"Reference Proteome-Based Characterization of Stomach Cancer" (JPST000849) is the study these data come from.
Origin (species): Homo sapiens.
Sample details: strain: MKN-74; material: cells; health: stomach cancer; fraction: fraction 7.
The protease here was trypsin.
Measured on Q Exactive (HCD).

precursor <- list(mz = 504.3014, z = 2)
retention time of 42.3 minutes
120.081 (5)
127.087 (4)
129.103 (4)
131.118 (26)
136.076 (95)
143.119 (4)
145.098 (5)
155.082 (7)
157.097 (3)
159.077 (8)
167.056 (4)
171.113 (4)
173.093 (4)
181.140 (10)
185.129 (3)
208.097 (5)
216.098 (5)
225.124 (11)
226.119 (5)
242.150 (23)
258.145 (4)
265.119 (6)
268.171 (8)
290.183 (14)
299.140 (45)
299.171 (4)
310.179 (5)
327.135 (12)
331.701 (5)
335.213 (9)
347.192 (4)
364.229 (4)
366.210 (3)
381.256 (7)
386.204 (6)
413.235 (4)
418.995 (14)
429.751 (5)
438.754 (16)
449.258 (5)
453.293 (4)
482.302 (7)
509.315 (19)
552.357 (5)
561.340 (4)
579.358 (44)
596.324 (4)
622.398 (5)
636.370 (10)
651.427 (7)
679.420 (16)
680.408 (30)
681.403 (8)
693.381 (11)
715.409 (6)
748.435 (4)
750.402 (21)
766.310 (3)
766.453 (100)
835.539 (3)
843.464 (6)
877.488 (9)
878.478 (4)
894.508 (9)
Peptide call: IQSGLGALSR[+6.0201]
Assignment confidence: confident, 99%
Lower-ranked matches: none
Modifications: a heavy SILAC label on R10; Elemental formula: C36[13C]6H76N14O14; Calculated mass: 1006.5867 Da; Precursor mass error: +1.6 ppm; Matched intensity: 34%; Bond coverage: 8 of 9; Protein's organism: Homo sapiens; Neutral mass: 1006.588 Da; Order not shown by the fragments: G6-A7
Peak assignments:
120.081 (5) (unassigned)
127.087 (4) (unassigned)
129.103 (4) (unassigned)
131.118 (26) (unassigned)
136.076 (95) (unassigned)
143.119 (4) (unassigned)
145.098 (5) (unassigned)
155.082 (7) (unassigned)
157.097 (3) (unassigned)
159.077 (8) (unassigned)
167.056 (4) (unassigned)
171.113 (4) (unassigned)
173.093 (4) (unassigned)
181.140 (10) (y1)
185.129 (3) (unassigned)
208.097 (5) (unassigned)
216.098 (5) (unassigned)
225.124 (11) (b2-NH3)
226.119 (5) (unassigned)
242.150 (23) (b2)
258.145 (4) (SGL internal)
265.119 (6) (unassigned)
268.171 (8) (y2)
290.183 (14) (unassigned)
299.140 (45) (unassigned)
299.171 (4) (GLGA internal)
310.179 (5) (unassigned)
327.135 (12) (unassigned)
331.701 (5) (y7-NH3++)
335.213 (9) (unassigned)
347.192 (4) (unassigned)
364.229 (4) (y3-NH3)
366.210 (3) (unassigned)
381.256 (7) (y3)
386.204 (6) (b4)
413.235 (4) (unassigned)
418.995 (14) (unassigned)
429.751 (5) (unassigned)
438.754 (16) (y9-H2O++)
449.258 (5) (unassigned)
453.293 (4) (unassigned)
482.302 (7) (unassigned)
509.315 (19) (y5)
552.357 (5) (unassigned)
561.340 (4) (unassigned)
579.358 (44) (unassigned)
596.324 (4) (unassigned)
622.398 (5) (y6)
636.370 (10) (unassigned)
651.427 (7) (unassigned)
679.420 (16) (y7)
680.408 (30) (unassigned)
681.403 (8) (unassigned)
693.381 (11) (unassigned)
715.409 (6) (unassigned)
748.435 (4) (y8-H2O)
750.402 (21) (unassigned)
766.310 (3) (unassigned)
766.453 (100) (y8)
835.539 (3) (unassigned)
843.464 (6) (unassigned)
877.488 (9) (y9-NH3)
878.478 (4) (unassigned)
894.508 (9) (y9)